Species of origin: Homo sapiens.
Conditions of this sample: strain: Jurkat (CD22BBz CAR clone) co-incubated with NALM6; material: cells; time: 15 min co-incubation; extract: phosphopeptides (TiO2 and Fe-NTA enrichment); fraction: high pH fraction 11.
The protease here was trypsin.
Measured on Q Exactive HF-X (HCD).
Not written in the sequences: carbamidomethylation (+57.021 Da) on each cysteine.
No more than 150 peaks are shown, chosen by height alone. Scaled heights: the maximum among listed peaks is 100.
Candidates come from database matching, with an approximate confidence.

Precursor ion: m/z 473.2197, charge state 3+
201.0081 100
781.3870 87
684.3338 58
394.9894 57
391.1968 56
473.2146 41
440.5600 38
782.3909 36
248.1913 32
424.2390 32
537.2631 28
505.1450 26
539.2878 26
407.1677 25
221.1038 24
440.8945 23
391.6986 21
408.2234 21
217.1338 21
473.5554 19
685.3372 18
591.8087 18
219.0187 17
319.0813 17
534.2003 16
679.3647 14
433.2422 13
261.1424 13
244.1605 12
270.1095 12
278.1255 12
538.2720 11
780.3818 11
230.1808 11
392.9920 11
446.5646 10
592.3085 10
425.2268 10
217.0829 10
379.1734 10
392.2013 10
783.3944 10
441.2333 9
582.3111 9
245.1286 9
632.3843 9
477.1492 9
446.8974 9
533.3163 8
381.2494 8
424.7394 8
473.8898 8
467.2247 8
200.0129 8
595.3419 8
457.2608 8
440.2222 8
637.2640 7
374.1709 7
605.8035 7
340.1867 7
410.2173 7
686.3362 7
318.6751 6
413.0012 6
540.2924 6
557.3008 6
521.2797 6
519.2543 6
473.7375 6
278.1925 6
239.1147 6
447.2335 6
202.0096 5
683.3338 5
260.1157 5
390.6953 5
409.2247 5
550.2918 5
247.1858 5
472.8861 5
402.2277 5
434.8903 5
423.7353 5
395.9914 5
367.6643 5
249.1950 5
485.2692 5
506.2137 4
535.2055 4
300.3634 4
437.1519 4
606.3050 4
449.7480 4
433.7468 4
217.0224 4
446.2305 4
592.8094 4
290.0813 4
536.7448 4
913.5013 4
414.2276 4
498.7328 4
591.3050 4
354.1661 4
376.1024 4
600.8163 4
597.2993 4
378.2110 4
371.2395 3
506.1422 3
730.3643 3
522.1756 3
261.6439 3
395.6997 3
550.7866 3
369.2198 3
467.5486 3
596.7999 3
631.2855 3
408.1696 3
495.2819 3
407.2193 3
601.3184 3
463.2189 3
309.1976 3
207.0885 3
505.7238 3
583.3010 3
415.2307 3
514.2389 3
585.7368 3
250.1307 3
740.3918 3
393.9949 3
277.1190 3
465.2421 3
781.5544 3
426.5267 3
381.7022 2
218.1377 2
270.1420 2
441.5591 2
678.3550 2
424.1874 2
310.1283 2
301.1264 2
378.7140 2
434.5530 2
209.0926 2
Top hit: HT[+79.9663]GEK[+4.0251]PFECPK[+4.0251] (99%)
Modified residues: phosphorylation on T2, a SILAC label on K5 and a SILAC label on K11
Theoretical neutral mass: 1416.6349 Da
Share of listed intensity explained: 51%
Cleavages seen: 8 of 10
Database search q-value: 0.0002
From protein: Zinc finger and BTB domain-containing protein 48 (ZBTB48, P10074)
Position in protein: 313-323
Measured neutral mass: 1416.637 Da
Order not fixed by the main ion series: H1-T2, P10-K11
Fragment annotation: y6 (781.3870); y5 (684.3338); y6^2 (391.1968); precursor-H3PO4^3 (440.5600); y6+i (782.3909); y2 (248.1913); y4 (537.2631); b4 (505.1450); b5-H3PO4 (539.2878); b4-H3PO4 (407.1677); b2-H3PO4 (221.1038); precursor-H3PO4^3+i (440.8945); y6^2+i (391.6986); y3 (408.2234); int(PF-CO) (217.1338); y5+i (685.3372); y10-H3PO4^2 (591.8087); b2 (319.0813); int(PFEC) (534.2003); b3-H3PO4 (278.1255); y2-H2O (230.1808); y10-H3PO4^2+i (592.3085); y6^2+2i (392.2013); y6+2i (783.3944); precursor-H3PO4^3+2i (441.2333); int(PF) (245.1286); a4 (477.1492); precursor-H2O^3 (467.2247); y7^2 (457.2608); b5 (637.2640); int(PFE) (374.1709); y5+2i (686.3362); b6-H3PO4^2 (318.6751); b5-H3PO4+i (540.2924); y4-H2O (519.2543); y3+i (409.2247); y9^2 (550.2918); b6^2 (367.6643); y2+i (249.1950); int(PFEC)+i (535.2055); int(FEC) (437.1519); y10-H3PO4^2+2i (592.8094); int(EC) (290.0813); b9-H3PO4^2 (536.7448); y7 (913.5013); b3 (376.1024); precursor-NH3^3 (467.5486); b4-H3PO4+i (408.1696); b8^2 (505.7238); b9^2 (585.7368); int(FE) (277.1190); int(PF-CO)+i (218.1377); b5-H2O^2 (310.1283)